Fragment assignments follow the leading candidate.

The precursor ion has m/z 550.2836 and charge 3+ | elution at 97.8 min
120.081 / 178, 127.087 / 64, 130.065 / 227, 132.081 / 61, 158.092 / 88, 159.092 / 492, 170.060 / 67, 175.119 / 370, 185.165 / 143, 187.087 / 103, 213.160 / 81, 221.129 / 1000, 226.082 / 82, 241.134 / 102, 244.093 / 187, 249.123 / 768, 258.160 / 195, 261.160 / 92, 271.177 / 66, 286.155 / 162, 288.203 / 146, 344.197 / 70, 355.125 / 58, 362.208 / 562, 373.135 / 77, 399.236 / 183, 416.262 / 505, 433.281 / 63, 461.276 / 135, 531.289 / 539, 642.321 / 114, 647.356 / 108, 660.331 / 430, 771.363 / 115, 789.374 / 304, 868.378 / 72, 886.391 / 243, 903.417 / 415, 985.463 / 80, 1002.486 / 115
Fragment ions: y1+ +R at 175.119 | y2+ +L at 288.203 | y3+ +Q at 416.262 | y4+ +D at 531.289 | y5+ +E at 660.331 | y6+ +E at 789.374 | y7+ +N at 903.417 | y8+ +V at 1002.486 | b2+ +TF at 249.123 | b3+ +L at 362.208 | b4+ +V at 461.276 | b5+ +W at 647.356 | y1-NH3+ at 158.092 | y2-NH3+ at 271.177 | y3-NH3+ at 399.236 | y5-H2O+ at 642.321 | y6-H2O+ at 771.363 | y7-NH3+ at 886.391 | y8-NH3+ at 985.463 | b3-H2O+ at 344.197 | a2+ at 221.129 | a4+ at 433.281 | LV-CO internal at 185.165 | LV internal at 213.160 | NE-H2O internal at 226.082 | NE internal at 244.093 | VW-CO internal at 258.160 | FL internal at 261.160 | VW internal at 286.155 | NEE-H2O internal at 355.125 | NEE internal at 373.135 | Imm-F at 120.081 | Imm-W at 159.092
Ranking:
#1 TFLVWVNEEDQLR (prob. 99%)
PTMs: none | Calculated mass: 1647.8257 Da | Mass error: +2.0 ppm | Bonds covered: 11 of 12 | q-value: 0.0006 | Precursor neutral mass: 1647.829 Da | Residues whose order the peaks leave open: T1-F2

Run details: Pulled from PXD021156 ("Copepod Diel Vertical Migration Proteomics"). Digest: trypsin. Instrument: Q Exactive; fragmentation: HCD.